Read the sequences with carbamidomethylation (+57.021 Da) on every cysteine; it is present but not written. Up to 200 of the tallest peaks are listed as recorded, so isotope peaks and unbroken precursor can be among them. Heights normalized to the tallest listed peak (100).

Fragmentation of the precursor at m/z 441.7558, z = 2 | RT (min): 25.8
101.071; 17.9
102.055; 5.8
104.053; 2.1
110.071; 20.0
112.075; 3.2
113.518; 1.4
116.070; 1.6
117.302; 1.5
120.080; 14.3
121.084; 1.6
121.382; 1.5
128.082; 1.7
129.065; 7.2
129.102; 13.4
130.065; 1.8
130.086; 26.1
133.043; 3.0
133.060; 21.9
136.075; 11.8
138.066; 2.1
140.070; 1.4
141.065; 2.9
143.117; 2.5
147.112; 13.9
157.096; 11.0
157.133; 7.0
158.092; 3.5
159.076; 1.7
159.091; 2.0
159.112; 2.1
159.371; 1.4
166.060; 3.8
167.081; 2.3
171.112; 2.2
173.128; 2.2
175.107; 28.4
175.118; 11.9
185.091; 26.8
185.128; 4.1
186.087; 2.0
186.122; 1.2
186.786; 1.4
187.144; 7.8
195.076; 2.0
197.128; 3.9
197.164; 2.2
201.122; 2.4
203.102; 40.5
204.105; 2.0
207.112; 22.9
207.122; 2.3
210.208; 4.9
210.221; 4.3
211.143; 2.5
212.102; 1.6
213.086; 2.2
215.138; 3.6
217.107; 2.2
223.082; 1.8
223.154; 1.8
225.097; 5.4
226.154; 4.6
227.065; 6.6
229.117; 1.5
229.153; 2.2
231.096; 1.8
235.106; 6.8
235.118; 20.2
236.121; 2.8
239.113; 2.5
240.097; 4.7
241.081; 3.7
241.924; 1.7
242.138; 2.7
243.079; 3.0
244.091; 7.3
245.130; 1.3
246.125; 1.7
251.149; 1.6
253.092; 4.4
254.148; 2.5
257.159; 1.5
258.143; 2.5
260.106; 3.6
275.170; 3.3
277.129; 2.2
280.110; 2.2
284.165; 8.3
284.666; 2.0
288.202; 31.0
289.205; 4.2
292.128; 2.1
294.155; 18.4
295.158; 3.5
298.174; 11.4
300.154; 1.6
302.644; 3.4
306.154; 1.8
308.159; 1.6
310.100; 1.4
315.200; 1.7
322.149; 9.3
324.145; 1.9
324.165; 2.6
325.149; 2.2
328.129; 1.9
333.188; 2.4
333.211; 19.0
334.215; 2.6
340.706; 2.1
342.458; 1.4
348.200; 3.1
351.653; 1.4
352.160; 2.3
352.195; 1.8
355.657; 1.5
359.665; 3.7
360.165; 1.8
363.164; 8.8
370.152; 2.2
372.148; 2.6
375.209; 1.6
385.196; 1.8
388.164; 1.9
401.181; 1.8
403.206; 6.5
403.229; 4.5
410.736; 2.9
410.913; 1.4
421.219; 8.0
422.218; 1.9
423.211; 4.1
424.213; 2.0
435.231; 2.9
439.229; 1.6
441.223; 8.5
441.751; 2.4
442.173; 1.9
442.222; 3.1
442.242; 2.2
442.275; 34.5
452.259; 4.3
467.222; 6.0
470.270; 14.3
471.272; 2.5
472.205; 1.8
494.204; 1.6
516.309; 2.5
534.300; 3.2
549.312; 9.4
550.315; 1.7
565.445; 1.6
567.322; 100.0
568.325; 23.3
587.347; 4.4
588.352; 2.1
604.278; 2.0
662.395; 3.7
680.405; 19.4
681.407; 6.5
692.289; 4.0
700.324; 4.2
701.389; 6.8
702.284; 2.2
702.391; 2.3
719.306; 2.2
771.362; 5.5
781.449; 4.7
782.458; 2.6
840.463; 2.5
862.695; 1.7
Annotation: 567.32 y5, 203.10 b2, 175.11 a2, 185.09 b2-18, 130.09 y1-17, 568.33 y5 13C, 235.12 int(PH), 110.07 imm(H), 680.41 y6, 333.21 y3, 470.27 y4, 147.11 y1, 129.10 y1-18, 298.17 b3-18, 549.31 y5-18, 322.15 int(PHS), 284.17 y5^2+, 421.22 int(PHSV), 187.14 int(TI-28), 681.41 y6 13C, 225.10 int(HS), 781.45 y7, 452.26 y4-18, 197.13 int(TI-18), 662.40 y6-18, 215.14 int(TI), 348.20 int(IPH), 435.23 int(IPHS), 236.12 int(PH) 13C, 334.22 y3 13C, 782.46 y7 13C, 324.17 int(HSV), 471.27 y4 13C, 211.14 int(IP), 441.75 parent^2+, 207.12 int(PH-28), 229.15 y2-17, 340.71 y6^2+, 204.11 b2 13C, 284.67 y5^2+ 13C, 306.15 int(HSV-18), 550.32 y5-18 13C, 315.20 y3-18
Likeliest peptide: TTIPHSVK, 0.99
PTMs: none
Elemental formula: C39H67N11O12
Theoretical neutral mass: 881.4971 Da
Mass error: -0.0 ppm
Explained intensity: 48%
Backbone bonds with an ion: 6 of 7
Termini: one end was not made by the enzyme

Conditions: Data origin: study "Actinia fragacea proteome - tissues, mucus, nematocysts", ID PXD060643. Sample organism: Actinia fragacea. For digestion, trypsin was used. Measurements were performed with Q Exactive HF as the instrument.